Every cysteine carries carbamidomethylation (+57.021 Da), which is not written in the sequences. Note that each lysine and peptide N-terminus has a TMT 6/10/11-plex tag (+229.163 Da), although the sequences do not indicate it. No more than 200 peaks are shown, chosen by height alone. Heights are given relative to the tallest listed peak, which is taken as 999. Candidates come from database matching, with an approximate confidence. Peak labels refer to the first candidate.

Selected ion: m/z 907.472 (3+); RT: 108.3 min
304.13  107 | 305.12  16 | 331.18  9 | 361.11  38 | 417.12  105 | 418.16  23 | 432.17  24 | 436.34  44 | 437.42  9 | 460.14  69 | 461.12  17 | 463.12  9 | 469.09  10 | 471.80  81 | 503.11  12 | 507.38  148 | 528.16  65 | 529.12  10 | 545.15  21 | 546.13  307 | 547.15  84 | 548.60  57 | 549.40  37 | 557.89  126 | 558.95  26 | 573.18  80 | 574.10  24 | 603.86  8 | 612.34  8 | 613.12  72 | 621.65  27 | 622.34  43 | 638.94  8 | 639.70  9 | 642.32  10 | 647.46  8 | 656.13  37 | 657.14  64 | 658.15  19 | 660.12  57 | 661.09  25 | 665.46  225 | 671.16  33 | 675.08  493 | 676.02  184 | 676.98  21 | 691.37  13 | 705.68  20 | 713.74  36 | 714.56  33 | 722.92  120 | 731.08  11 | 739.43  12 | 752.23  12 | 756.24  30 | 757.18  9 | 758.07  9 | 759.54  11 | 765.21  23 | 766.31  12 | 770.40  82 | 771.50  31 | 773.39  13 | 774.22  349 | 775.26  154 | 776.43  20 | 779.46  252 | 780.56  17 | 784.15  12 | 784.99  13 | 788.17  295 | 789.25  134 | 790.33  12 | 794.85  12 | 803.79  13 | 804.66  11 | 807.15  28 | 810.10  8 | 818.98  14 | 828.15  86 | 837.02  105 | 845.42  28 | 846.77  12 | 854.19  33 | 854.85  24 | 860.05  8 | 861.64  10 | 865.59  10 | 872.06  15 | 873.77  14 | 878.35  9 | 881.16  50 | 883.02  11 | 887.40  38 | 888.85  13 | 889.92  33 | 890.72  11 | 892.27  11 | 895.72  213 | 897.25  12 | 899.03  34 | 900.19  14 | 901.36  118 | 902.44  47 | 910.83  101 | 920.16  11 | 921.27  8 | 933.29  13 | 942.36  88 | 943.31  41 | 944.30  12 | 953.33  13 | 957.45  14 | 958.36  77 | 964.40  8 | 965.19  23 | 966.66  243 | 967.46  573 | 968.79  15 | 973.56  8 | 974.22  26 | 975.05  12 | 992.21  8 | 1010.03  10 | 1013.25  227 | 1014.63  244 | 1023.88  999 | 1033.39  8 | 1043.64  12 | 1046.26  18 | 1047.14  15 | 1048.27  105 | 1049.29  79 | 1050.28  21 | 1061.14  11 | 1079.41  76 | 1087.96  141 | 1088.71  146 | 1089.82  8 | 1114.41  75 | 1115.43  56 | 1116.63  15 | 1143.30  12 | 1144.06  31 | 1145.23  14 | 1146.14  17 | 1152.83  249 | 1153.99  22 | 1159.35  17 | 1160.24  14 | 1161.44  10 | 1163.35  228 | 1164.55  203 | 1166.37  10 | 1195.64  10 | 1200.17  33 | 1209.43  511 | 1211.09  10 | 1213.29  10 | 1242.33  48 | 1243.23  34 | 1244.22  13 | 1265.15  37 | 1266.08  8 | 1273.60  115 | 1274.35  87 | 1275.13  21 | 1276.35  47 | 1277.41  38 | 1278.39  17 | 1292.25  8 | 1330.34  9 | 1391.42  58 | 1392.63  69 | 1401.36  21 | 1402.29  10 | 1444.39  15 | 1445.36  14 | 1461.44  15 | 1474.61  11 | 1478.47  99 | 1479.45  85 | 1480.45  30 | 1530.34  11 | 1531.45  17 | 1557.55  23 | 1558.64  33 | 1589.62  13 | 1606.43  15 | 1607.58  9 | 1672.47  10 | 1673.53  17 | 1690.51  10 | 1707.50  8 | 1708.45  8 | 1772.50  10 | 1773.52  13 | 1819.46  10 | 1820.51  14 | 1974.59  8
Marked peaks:
y2 304.13
y3 417.12
y4 546.13
y5 675.08
y6 788.17
y8 1048.27
y9 1163.35
y10 1276.35
y11 1391.42
y12 1478.47
y15++ 889.92
b1 361.11
b2 460.14
b3 573.18
b4 660.12
b5 774.22
b7 942.36
b7++ 471.80
b8 1013.25
b8++ 507.38
b9 1114.41
b9++ 557.89
b10 1242.33
b11++ 665.46
b12++ 722.92
b13 1557.55
b13++ 779.46
b14++ 837.02
b15++ 910.83
b16++ 967.46
b17++ 1023.88
b18++ 1087.96
b19++ 1152.83
b20++ 1209.43
b21++ 1273.60
y4-H2O 528.16
y5-H2O 657.14
b5-H2O 756.24
b11-H2O++ 656.13
b12-H2O++ 713.74
b13-H2O++ 770.40
b17-H2O++ 1014.63
a2 432.17
a3 545.15
y3 M+1 418.16
b2 M+1 461.12
y4-H2O M+1 529.12
y4 M+1 547.15
b3 M+1 574.10
y5-H2O M+1 658.15
b4 M+1 661.09
y5 M+1 676.02
b5-H2O M+1 757.18
b5 M+1 775.26
y6 M+1 789.25
b7 M+1 943.31
y8 M+1 1049.29
b9 M+1 1115.43
y9 M+1 1164.55
b10 M+1 1243.23
y10 M+1 1277.41
y12 M+1 1479.45
Plausible peptides: {"MVISNPAATQSDIDFLIEEIER": 0.99}
Modifications: only the fixed ones
Formula: C116[13C]4H195N28[15N]O40S
Calculated mass: 2719.3941 Da
Share of listed intensity explained: 72%
Source protein: Glutamate decarboxylase 1 (Gad1, P48318)
Taxon: Mus musculus
Measured neutral mass: 2719.394 Da
Residues whose order the peaks leave open: P6-A7

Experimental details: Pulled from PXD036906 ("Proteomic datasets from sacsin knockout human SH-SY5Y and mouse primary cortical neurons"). The sample under study is from Mus musculus. The peptides result from digestion with trypsin. Fragmentation used: CID. Fragment tolerance: 0.5 m/z.